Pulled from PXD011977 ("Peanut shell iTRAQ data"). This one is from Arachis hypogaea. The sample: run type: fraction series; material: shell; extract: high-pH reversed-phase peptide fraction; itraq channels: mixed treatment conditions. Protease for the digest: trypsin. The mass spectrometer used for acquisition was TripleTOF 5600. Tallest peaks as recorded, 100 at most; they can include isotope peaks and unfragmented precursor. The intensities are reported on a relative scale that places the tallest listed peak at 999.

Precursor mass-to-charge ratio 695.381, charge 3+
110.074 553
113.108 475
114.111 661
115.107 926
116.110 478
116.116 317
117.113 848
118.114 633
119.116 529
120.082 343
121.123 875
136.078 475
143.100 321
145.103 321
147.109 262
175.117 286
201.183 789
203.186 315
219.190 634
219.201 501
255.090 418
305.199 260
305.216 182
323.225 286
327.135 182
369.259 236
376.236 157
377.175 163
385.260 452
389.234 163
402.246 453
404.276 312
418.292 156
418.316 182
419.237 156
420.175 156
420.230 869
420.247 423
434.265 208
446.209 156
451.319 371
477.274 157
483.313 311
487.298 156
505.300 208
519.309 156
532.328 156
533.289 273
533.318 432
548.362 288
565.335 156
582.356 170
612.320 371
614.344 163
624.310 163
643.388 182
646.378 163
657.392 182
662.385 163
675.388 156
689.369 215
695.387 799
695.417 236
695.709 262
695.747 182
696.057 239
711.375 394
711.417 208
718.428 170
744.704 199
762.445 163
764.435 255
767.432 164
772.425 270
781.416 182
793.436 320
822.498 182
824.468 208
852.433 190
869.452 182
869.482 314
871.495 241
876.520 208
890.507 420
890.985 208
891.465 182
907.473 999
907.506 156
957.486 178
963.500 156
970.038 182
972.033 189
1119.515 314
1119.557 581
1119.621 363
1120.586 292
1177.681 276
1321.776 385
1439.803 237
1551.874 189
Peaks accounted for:
  907.473 y8
  115.107 reporter ion
  121.123 reporter ion
  117.113 reporter ion
  114.111 reporter ion
  118.114 reporter ion
  1119.557 y10
  119.116 reporter ion
  116.110 reporter ion
  113.108 reporter ion
  402.246 y4
  533.318 b2
  420.247 b1
  793.436 y7
  116.116 reporter ion
  483.313 b3^2
  175.117 y1
  1177.681 b5
  533.289 y5
  824.468 y12-NH3^2
  1551.874 b8
  767.432 y11-H2O^2
  646.378 y6
Putative peptide: (itraq8)-DIK(itraq8)PDNFLMGLGR
How sure: 90%
Could also be: (itraq8)-DLK(itraq8)PDNFLMGLGR (5%)
The I/L forms fit the peaks equally well.
Matched intensity: 34%
Bond coverage: 9 of 12